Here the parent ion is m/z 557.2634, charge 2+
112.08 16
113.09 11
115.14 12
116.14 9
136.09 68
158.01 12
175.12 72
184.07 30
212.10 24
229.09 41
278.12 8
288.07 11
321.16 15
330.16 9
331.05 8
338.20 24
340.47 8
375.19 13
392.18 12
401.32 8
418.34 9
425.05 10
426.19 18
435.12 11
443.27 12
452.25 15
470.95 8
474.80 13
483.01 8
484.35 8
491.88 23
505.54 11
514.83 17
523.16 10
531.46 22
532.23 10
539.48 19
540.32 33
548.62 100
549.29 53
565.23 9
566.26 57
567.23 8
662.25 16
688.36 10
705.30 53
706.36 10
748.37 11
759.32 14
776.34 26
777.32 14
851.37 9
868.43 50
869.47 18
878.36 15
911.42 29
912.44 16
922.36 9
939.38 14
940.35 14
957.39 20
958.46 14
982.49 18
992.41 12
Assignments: 175.12 = y1 +R, 452.25 = y4 +YGG, 566.26 = y6 +GG, 115.14 = b2 +GG, 278.12 = b3 +Y, 392.18 = b5 +GG, 662.25 = b8 +RGG, 939.38 = b11 +YGG, 158.01 = y1-NH3, 435.12 = y4-NH3, 982.49 = y10-NH3, 922.36 = b11-NH3, 548.62 = precursor-H2O(2+), 136.09 = Imm-Y, 567.23 = y6 M+1
Putative peptide: GGYGGRGGYGGR, 0.98
PTMs: none
Elemental formula: C46H68N18O15
Theoretical neutral mass: 1112.5112 Da
Matched intensity: 34%
Bonds covered: 6 of 11
Measured neutral mass: 1112.512 Da
Order not fixed by the main ion series: Y9-G11

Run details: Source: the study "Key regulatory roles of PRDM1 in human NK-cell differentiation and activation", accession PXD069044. Sample: Homo sapiens. Conditions of this sample: material: primary NK cells; treatment: feeder cell co-culture; time: 7 days. Digestion was done with trypsin. How were the spectra acquired? On Orbitrap Fusion Lumos, using HCD. Fragment masses are of low resolution, good to about 0.5 m/z.